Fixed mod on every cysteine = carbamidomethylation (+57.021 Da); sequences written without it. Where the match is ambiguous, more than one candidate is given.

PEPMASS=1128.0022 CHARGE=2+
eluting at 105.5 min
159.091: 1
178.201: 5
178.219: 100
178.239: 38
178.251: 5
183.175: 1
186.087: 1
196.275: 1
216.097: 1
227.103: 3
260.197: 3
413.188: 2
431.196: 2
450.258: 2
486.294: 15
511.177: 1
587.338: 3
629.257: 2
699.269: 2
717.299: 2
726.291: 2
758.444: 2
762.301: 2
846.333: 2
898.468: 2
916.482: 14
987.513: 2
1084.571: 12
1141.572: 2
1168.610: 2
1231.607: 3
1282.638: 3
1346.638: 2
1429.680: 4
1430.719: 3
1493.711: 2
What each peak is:
260.197 y2 +LK
486.294 y4 +PE
587.338 y5 +T
916.482 y8 +PTM
987.513 y9 +A
1084.571 y10 +P
1231.607 y11 +M(+15.99)
1346.638 y12 +D
1493.711 y13 +F
762.301 b7
898.468 y8-18
1282.638 y12-64
413.188 internal-M(+15.99)PAP
431.196 internal-PTMT
159.091 imm. W
What it could be:
#1 DTTGSNWFDM(+15.99)PAPTMTPELK (confidence 90%)
Mass error: -1.1 ppm
Matched intensity: 27%
Measured neutral mass: 2253.990 Da

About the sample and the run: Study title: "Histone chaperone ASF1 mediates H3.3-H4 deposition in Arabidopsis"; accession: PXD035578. The sample was taken from Arabidopsis thaliana. The proteins had been digested by trypsin. How were the ions fragmented? By HCD.